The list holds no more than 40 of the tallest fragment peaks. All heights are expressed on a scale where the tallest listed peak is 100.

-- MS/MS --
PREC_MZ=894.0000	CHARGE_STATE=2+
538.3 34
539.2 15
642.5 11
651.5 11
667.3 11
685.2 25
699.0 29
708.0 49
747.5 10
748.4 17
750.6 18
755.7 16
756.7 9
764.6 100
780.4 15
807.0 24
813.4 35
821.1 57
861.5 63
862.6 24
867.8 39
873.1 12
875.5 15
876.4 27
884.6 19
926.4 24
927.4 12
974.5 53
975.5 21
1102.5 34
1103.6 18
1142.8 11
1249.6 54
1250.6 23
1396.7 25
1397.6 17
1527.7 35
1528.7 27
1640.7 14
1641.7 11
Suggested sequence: ISSHIPLIIQFFMLQ (99%)
Modified residues: none
Chemical formula: C86H135N19O20S
Theoretical neutral mass: 1785.9851 Da
Intensity explained: 73%
Bond coverage: 9 of 14
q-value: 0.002
Observed mass: 1785.985 Da
Cleavage: one end was not made by the enzyme
What each peak is:
b5 or y4: 538.3
y5-H2O: 667.3
y5: 685.2
b12++: 699.0
b7: 748.4
y12++: 750.6
b13++: 764.6
y6: 813.4
b14++: 821.1
b8: 861.5
b8 isotope: 862.6
y7: 926.4
y7 isotope: 927.4
b9: 974.5
b9 isotope: 975.5
b10: 1102.5
b10 isotope: 1103.6
y10: 1249.6
y10 isotope: 1250.6
b12: 1396.7
b12 isotope: 1397.6
b13: 1527.7
b13 isotope: 1528.7
b14: 1640.7
b14 isotope: 1641.7

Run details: The sample was prepared from Homo sapiens. Sample conditions: strain: 293T; material: cell lysate; extract: streptavidin affinity purification. Digestion: trypsin. The data come from LTQ Orbitrap Velos. Fragments were measured at unit resolution, so match them within 0.5 m/z.